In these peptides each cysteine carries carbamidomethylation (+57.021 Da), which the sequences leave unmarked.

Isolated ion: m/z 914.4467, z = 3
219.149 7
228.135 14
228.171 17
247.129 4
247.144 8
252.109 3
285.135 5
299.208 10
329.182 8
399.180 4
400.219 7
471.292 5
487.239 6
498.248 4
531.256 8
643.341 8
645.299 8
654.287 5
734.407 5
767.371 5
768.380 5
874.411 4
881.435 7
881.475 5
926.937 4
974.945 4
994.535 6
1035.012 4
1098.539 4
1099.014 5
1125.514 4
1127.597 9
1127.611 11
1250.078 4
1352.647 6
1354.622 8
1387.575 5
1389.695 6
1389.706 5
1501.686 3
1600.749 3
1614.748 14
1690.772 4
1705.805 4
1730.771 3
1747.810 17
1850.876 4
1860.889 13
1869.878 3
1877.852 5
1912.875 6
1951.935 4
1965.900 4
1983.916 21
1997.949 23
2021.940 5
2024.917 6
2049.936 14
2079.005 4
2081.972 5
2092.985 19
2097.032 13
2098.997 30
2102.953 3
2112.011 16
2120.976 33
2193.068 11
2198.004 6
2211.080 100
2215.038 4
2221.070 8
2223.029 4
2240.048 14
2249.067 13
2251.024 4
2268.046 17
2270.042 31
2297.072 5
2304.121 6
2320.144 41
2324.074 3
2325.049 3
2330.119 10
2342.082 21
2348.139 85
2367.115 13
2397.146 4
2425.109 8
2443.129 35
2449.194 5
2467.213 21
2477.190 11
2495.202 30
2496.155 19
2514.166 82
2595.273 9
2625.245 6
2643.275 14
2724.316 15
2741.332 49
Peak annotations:
* 247.129 = y(2) +VE
* 531.256 = y(4) +HF
* 645.299 = y(5) +N
* 1127.597 = y(9)
* 1389.695 = y(11) +FD
* 1690.772 = y(14) +GED
* 1747.810 = y(15) +G
* 874.411 = y(15)^2
* 1860.889 = y(16) +L
* 2098.997 = y(18) +TH
* 2342.082 = y(21) +AGD
* 2443.129 = y(22) +T
* 2514.166 = y(23) +A
* 228.171 = b(2) +VK
* 299.208 = b(3) +A
* 471.292 = b(5) +TA
* 643.341 = b(7) +GD
* 994.535 = b(10) +THL
* 1352.647 = b(14)
* 1614.748 = b(16) +FD
* 2097.032 = b(20)
* 2211.080 = b(21) +N
* 2348.139 = b(22) +H
* 2495.202 = b(23) +F
* 1730.771 = y(15)-NH3
* 2081.972 = y(18)-NH3
* 2324.074 = y(21)-H2O
* 2325.049 = y(21)-NH3
* 2425.109 = y(22)-H2O
* 2496.155 = y(23)-H2O
* 2625.245 = y(24)-NH3
* 2193.068 = b(21)-H2O
* 2330.119 = b(22)-H2O
* 2477.190 = b(23)-H2O
* 2320.144 = a(22)
* 2467.213 = a(23)
* 2741.332 = precursor
* 219.149 = internal FV-CO
* 228.135 = internal LGG
* 247.144 = internal FV
* 252.109 = internal NH
* 285.135 = internal HF
* 399.180 = internal NHF
* 498.248 = internal VNHF
Plausible peptides:
1. VKATAGDTHLGGEDFDNRLVNHFVE 0.99
Chemical formula: C119H181N35O40 | Cleavages seen: 14 of 24 | Protein's organism: Homo sapiens | Observed mass: 2740.318 Da | Stretches of unproven order: V1-K2, G6-D7, T8-H9, G12-D14, F15-D16, N17-V20, V24-E25

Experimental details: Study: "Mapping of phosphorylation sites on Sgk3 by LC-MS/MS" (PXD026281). The sample originates from Homo sapiens. Sample conditions: strain: HEK 293T cells (expression host); material: purified recombinant Sgk3 protein; extract: GluC digest. Protein cleavage by Glu-C. The data come from Q Exactive. Charge deconvolution was applied to those fragments whose charge was readable.